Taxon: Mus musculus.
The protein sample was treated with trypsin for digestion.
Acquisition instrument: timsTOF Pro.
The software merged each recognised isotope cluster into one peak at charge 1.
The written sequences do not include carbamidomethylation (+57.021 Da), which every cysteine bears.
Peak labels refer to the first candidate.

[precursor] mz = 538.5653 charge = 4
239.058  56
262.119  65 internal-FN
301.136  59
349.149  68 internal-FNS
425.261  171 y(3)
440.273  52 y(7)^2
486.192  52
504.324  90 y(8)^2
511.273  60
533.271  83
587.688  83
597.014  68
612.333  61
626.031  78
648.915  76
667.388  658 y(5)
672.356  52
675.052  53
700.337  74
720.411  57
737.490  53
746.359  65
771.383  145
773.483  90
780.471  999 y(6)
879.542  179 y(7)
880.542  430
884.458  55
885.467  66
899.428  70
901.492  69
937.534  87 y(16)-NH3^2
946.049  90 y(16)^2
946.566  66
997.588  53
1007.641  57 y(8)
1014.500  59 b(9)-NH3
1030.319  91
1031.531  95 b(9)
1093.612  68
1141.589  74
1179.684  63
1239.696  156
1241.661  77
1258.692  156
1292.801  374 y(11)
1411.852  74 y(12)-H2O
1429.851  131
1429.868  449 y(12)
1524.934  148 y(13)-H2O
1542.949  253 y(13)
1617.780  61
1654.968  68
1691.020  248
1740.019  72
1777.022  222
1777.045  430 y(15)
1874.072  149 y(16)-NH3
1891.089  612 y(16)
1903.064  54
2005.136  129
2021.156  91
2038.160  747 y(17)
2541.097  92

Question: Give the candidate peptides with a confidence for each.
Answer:
1. IFNSFLHTALKVLEILHR (99%)

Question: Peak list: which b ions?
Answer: b9.

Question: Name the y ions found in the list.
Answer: y3, y5, y6, y7, y8, y11, y12, y13, y15, y16 and y17.

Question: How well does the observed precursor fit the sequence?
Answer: m/z (calc) = 538.5664; error = -2.0 ppm.

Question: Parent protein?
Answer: Probable E3 ubiquitin-protein ligase HERC4 (Herc4, Q6PAV2), residues 585 to 602.